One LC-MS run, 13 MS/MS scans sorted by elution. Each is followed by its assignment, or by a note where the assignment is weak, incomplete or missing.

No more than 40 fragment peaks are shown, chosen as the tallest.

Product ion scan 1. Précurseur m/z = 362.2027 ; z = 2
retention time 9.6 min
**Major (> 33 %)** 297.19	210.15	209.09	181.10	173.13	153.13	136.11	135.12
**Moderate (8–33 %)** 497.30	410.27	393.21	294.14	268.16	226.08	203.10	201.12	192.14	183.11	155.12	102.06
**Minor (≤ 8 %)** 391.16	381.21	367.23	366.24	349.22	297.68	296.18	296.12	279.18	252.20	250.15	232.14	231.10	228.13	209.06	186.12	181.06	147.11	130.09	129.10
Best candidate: EPSISGK[Label:13C(6)]
Reliability: 0.99
Mods: a heavy SILAC label on K7; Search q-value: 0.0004; From protein: Protein-glutamine gamma-glutamyltransferase E (Tgm3, Q08189)
Identified fragments: y3 (297.19) | y1 (153.13) | internal SI-CO (173.13) | y1-H2O (135.12) | b2-H2O (209.09) | y2 (210.15) | y1-NH3 (136.11) | y5 (497.30) | internal SI (201.12) | y2-H2O (192.14) | a1 (102.06) | y4 (410.27) | internal SI-H2O (183.11) | b3-H2O (296.12) | y6 2+ (297.68) | y3-H2O (279.18)

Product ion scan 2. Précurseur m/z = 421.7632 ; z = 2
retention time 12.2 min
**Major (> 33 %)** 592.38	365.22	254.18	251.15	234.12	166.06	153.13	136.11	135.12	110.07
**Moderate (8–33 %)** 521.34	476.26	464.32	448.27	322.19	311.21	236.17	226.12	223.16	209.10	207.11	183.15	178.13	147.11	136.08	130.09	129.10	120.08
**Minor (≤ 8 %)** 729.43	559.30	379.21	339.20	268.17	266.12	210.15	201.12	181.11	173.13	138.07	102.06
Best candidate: IHAGPITK[Label:13C(6)]
Reliability: 0.99
Mods: a heavy SILAC label on K8; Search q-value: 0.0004; From protein: 26S proteasome regulatory subunit 10B (Psmc6, P62334)
Identified fragments: imm(H) (110.07) | y7 2+ (365.22) | b2 (251.15) | y6 (592.38) | y1-H2O (135.12) | y2 (254.18) | y1 (153.13) | y1-NH3 (136.11) | internal HA (209.10) | y5 (521.34) | a2 (223.16) | internal AGP (226.12) | b5 (476.26) | b3 (322.19) | y2-H2O (236.17) | a5 (448.27) | y4 (464.32) | internal HAG (266.12) | internal HA-CO (181.11) | b4 (379.21) | y7 (729.43) | internal GPI (268.17) | internal AGPI (339.20)

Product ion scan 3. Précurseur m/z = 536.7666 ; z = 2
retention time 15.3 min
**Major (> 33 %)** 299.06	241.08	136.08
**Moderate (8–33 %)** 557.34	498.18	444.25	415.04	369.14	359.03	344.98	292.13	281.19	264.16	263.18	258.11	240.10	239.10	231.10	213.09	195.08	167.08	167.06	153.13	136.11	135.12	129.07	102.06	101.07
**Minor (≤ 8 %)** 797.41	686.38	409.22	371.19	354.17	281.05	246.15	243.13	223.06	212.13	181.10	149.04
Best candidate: EEQELYQK[Label:13C(6)]
Reliability: 0.98
Mods: a heavy SILAC label on K8; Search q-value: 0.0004; From protein: Unconventional myosin-VI (Myo6, Q64331)
Identified fragments: b2-H2O (241.08) | imm(Y) (136.08) | imm(Q) (101.07) | y2-NH3 (264.16) | b3-H2O (369.14) | y1-H2O (135.12) | y1 (153.13) | y3 (444.25) | y1-NH3 (136.11) | a2 (231.10) | y2-H2O (263.18) | y2 (281.19) | a1 (102.06) | y4 (557.34) | b4-H2O (498.18) | y5 (686.38) | internal QEL (371.19) | y6-NH3 (797.41)

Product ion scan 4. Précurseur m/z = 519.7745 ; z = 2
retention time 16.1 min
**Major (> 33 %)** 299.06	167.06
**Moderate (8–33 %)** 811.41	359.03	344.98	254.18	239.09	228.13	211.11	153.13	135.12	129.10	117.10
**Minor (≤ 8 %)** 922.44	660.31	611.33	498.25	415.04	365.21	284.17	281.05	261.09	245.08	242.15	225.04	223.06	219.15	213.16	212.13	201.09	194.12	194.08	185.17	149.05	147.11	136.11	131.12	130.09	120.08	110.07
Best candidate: VQAELDETK[Label:13C(6)]
Reliability: 0.99
Mods: a heavy SILAC label on K9; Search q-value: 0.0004; From protein: Synaptobrevin homolog YKT6 (Ykt6, Q9CQW1)
Identified fragments: y1-H2O (135.12) | y7 (811.41) | y2 (254.18) | b2-NH3 (211.11) | b2 (228.13) | y1 (153.13) | y1-NH3 (136.11) | y4 (498.25) | y3-H2O (365.21) | y8-NH3 (922.44) | y5 (611.33)

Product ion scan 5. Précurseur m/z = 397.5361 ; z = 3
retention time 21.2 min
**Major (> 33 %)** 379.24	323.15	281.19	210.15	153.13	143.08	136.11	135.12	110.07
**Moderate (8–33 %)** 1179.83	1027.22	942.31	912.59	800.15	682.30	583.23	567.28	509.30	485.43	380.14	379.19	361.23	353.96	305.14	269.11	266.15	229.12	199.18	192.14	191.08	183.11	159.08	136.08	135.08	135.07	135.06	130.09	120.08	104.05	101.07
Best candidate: ANHMEVLDAGK[Label:13C(6)]
Reliability: 0.99
Mods: a heavy SILAC label on K11; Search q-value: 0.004; From protein: Purine nucleoside phosphorylase (Pnp, P23492)
Identified fragments: y2 (210.15) | y1-H2O (135.12) | b3 (323.15) | y3 (281.19) | imm(H) (110.07) | y1-NH3 (136.11) | y1 (153.13) | b3-H2O (305.14) | y2-H2O (192.14) | imm(M) (104.05) | y5 (509.30) | internal EV (229.12) | y4-NH3 (379.19) | b5 (583.23) | b6 (682.30) | internal HM (269.11)

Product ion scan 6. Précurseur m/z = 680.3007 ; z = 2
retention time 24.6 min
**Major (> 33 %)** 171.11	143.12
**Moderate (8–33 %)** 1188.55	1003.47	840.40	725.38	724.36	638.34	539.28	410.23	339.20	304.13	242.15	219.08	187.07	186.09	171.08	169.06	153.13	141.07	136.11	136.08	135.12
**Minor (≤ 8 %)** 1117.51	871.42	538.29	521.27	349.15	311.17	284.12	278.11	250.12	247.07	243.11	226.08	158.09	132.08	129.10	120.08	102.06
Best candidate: DMNQFGEGEQAK[Label:13C(6)]
Reliability: 0.90
Mods: a heavy SILAC label on K12; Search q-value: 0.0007; From protein: Vigilin (Hdlbp, Q8VDJ3)
Identified fragments: a2 (219.08) | y1-H2O (135.12) | y1 (153.13) | y7 (724.36) | y1-NH3 (136.11) | y5-NH3 (521.27) | y8 (871.42) | imm(F) (120.08) | b2 (247.07) | y5 (538.29) | imm(E) (102.06)

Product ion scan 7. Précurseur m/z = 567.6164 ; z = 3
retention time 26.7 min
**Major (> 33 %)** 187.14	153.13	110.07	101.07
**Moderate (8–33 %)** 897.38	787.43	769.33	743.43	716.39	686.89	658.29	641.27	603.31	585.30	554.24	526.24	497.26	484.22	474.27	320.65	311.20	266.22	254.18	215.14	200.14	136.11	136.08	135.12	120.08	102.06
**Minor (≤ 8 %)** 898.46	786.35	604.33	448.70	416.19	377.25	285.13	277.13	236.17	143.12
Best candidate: QGTFHSQQALEYGTK[Label:13C(6)]
Reliability: 0.99
Mods: a heavy SILAC label on K15; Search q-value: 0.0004; From protein: Succinate--CoA ligase [ADP/GDP-forming] subunit alpha, mitochondrial (Suclg1, Q9WUM5)
Identified fragments: a1 (101.07) | imm(H) (110.07) | y1 (153.13) | y4 (474.27) | y1-H2O (135.12) | y3 (311.20) | y1-NH3 (136.11) | y5 (603.31) | y6 (716.39) | imm(Y) (136.08) | imm(F) (120.08) | y2 (254.18) | y7 (787.43) | b7-NH3 (769.33) | y5-H2O (585.30) | b5-NH3 (554.24) | b6 (658.29) | b9-H2O 2+ (484.22) | b8-NH3 (897.38) | b6-NH3 (641.27) | imm(E) (102.06) | b6-H2O 2+ (320.65) | b8-H2O 2+ (448.70) | b4-H2O (416.19) | internal FH (285.13) | b5-H2O 2+ (277.13) | y2-H2O (236.17) | y8-NH3 (898.46) | b7 (786.35)

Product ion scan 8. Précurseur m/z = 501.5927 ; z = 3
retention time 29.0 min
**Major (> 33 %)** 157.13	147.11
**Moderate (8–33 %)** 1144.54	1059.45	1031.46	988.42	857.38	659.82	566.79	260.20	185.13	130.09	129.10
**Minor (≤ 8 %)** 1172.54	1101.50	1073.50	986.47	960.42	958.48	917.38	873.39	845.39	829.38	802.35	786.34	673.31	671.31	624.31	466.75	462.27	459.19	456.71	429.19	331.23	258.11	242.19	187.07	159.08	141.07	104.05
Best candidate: AIADAEQRGEMAIK
Reliability: 0.70
Other possibilities: AIADAEQRGEMALK (prob. 0.30)
Leucine and isoleucine cannot be told apart here.
Identified fragments (best match): a2 (157.13) | y1 (147.11) | y1-NH3 (130.09) | b2 (185.13) | y1-H2O (129.10) | y12 2+ (659.82) | y2 (260.20) | y10 2+ (566.79) | a11 (1144.54) | internal AD (187.07) | imm(M) (104.05) | b11 (1172.54) | y11 2+ (624.31) | y3 (331.23) | internal EQ (258.11) | internal AD-CO (159.08) | y8 2+ (466.75) | y4 (462.27) | y2-H2O (242.19)

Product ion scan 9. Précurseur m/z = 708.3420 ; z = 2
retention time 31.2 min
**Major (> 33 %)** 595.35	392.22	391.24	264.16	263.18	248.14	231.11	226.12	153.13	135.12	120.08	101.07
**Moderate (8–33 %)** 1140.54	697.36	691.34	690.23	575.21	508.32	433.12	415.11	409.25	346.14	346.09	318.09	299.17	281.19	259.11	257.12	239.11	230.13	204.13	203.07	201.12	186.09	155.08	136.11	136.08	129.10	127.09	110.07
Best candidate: QFSDDDLSVQQK[Label:13C(6)]
Reliability: 0.99
Mods: a heavy SILAC label on K12; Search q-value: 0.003
Identified fragments: imm(F) (120.08) | y1 (153.13) | y3-NH3 (392.22) | a2 (248.14) | y3-H2O (391.24) | y1-H2O (135.12) | y2-NH3 (264.16) | y2-H2O (263.18) | a1 (101.07) | y5 (595.35) | internal SDDD (433.12) | y1-NH3 (136.11) | y3 (409.25) | y2 (281.19) | b6-H2O (690.23) | internal SDD (318.09) | internal SD (203.07) | internal DDD (346.09) | internal LS (201.12) | b2-NH3 (259.11) | y4 (508.32) | b5-H2O (575.21) | internal QQ (257.12) | y10 (1140.54) | b3-NH3 (346.14)

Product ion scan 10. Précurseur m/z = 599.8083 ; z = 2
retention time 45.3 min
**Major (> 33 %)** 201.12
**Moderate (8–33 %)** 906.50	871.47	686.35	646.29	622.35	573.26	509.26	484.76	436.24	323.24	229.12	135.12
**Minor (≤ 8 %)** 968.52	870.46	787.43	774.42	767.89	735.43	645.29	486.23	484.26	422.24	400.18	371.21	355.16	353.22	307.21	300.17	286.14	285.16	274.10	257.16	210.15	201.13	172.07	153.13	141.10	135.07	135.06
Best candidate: DIGNIISDAM[Oxidation]K[Label:13C(6)]
Reliability: 0.99
Mods: oxidation on M10 and a heavy SILAC label on K11; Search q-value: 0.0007; From protein: 60 kDa heat shock protein, mitochondrial (Hspd1, P63038)
Identified fragments: a2 (201.12) | b2 (229.12) | y6-CH4SO (622.35) | y1-H2O (135.12) | y5 (573.26) | y5-CH4SO (509.26) | y6 (686.35) | y9-CH4SO (906.50) | y1 (153.13) | b4 (400.18) | y2 (300.17) | internal IGN (285.16) | y3 (371.21) | y7-CH4SO (735.43) | internal GN (172.07) | y3-CH4SO (307.21) | internal SDA (274.10) | b3 (286.14) | y4-CH4SO (422.24) | y4 (486.23)

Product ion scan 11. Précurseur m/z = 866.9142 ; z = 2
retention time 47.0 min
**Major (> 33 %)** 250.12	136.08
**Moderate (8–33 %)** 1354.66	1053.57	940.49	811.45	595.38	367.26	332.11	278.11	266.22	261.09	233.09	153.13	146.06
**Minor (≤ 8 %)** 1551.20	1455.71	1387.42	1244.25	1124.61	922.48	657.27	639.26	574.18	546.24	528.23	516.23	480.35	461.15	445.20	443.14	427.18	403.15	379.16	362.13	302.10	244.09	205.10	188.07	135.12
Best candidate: NYTDDAIETDDLTIK[Label:13C(6)]
Reliability: 0.99
Mods: a heavy SILAC label on K15; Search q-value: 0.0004; From protein: Proteasome subunit alpha type-7 (Psma7, Q9Z2U0)
Identified fragments: a2 (250.12) | imm(Y) (136.08) | y8 (940.49) | b2 (278.11) | internal TDD (332.11) | y9 (1053.57) | y1 (153.13) | y2 (266.22) | b2-NH3 (261.09) | y7 (811.45) | y3 (367.26) | y5 (595.38) | y12 (1354.66) | internal TDDA (403.15) | y4 (480.35) | y1-H2O (135.12) | internal ETDD (461.15) | internal DDA (302.10) | y13 (1455.71) | b3-NH3 (362.13) | y10 (1124.61) | b3 (379.16) | internal TDDL (445.20) | y8-H2O (922.48)

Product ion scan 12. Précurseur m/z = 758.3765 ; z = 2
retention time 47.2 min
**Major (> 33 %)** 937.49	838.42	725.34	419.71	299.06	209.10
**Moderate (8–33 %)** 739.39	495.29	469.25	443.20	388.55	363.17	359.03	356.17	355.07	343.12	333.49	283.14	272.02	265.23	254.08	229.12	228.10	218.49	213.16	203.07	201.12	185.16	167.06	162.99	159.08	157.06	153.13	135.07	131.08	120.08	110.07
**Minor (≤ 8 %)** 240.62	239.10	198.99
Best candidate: AHFSPANIVIDSSAS
Reliability: 0.80
Other possibilities: none of these (prob. 0.20)
Identified fragments: b8 (838.42) | b7 (725.34) | b9 (937.49) | b8 2+ (419.71) | b2 (209.10) | b3 (356.17) | b9 2+ (469.25) | b7 2+ (363.17) | internal ID-CO (201.12) | internal PAN (283.14) | b4 (443.20) | internal ID (229.12) | imm(H) (110.07) | internal PANIV (495.29) | y2-H2O (159.08) | internal IV-CO (185.16) | imm(F) (120.08) | internal IV (213.16) | internal DS (203.07)

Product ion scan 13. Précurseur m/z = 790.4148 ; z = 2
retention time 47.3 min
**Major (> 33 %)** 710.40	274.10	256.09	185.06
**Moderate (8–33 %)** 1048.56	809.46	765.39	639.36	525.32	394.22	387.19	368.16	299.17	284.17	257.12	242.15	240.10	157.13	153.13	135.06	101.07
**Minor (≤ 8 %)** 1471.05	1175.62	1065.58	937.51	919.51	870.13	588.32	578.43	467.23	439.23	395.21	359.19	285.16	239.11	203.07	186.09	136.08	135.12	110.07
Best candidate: DSAIQQQVANLQMK[Label:13C(6)]
Reliability: 0.99
Mods: a heavy SILAC label on K14; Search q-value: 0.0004; From protein: Cytoplasmic dynein 1 heavy chain 1 (Dync1h1, Q9JHU4)
Identified fragments: b3-H2O (256.09) | b3 (274.10) | b2-H2O (185.06) | y6 (710.40) | y5 (639.36) | y7 (809.46) | y4 (525.32) | internal IQ (242.15) | y9-NH3 (1048.56) | imm(Q) (101.07) | y2 (284.17) | internal QQ (257.12) | b4 (387.19) | y1 (153.13) | internal QVA (299.17) | y3-H2O (394.22) | y9 (1065.58) | b2 (203.07) | a4 (359.19) | y3-NH3 (395.21) | y1-H2O (135.12) | y8 (937.51) | internal AN (186.09) | internal VAN (285.16)

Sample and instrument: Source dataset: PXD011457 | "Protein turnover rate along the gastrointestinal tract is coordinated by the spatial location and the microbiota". Source organism: Mus musculus. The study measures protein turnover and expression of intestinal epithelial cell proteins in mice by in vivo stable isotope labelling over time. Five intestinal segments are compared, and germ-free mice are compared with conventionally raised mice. Recorded for this sample: treatment: germ-free. Proteins were subjected to digestion with trypsin. Frag. method: HCD.